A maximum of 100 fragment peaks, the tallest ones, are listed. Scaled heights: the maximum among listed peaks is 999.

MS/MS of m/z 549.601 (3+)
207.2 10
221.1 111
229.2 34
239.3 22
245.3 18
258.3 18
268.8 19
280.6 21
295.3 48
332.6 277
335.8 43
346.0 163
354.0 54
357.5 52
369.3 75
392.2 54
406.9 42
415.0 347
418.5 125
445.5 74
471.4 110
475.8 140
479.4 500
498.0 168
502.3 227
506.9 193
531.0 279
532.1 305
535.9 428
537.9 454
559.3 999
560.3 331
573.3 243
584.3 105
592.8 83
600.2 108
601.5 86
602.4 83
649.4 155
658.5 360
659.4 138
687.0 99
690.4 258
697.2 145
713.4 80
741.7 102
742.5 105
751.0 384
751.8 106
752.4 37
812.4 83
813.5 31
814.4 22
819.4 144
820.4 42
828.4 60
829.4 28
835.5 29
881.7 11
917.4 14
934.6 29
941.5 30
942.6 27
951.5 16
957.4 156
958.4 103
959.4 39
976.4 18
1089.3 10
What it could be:
1. THTLM(+15.99)LDEMGGIGQK | 95%
Formula: C68H115N19O24S2
Calculated monoisotopic mass: 1645.7804 Da
Explained intensity: 59%
Source protein: NAD(P)H-quinone oxidoreductase chain 4-1 (ndhD1, P32421)
Taxon: Synechocystis sp.
Precursor neutral mass: 1645.781 Da
Order not fixed by the main ion series: T1-H2, T3-M5, G11-I12
Interpreted peaks:
y(6)	559.3
b(8) 2+	479.4
b(9)-H2O 2+	535.9
b(14) 2+	751.0
b(12) 2+	658.5
b(7) 2+	415.0
y(6) isotope	560.3
y(7)	690.4
b(10) 2+	573.3
y(5)	502.3
y(7) 2+	346.0
b(8)	957.4
b(12)-H2O 2+	649.4
y(8)	819.4
b(2)-H2O	221.1
b(5)	600.2
b(8) isotope	958.4
b(13) 2+	687.0
b(11)-H2O 2+	592.8
b(6)	713.4
b(7)	828.4
y(8) isotope	820.4
y(9)	934.6
b(7) isotope	829.4
b(2)	239.3

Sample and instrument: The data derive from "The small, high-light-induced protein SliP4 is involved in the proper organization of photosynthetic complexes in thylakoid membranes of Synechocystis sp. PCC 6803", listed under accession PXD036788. Organism of origin: Synechocystis sp. PCC 6803. Digest: trypsin. Note that the instrument was LTQ Orbitrap Velos. Fragment tolerance: 0.5 m/z.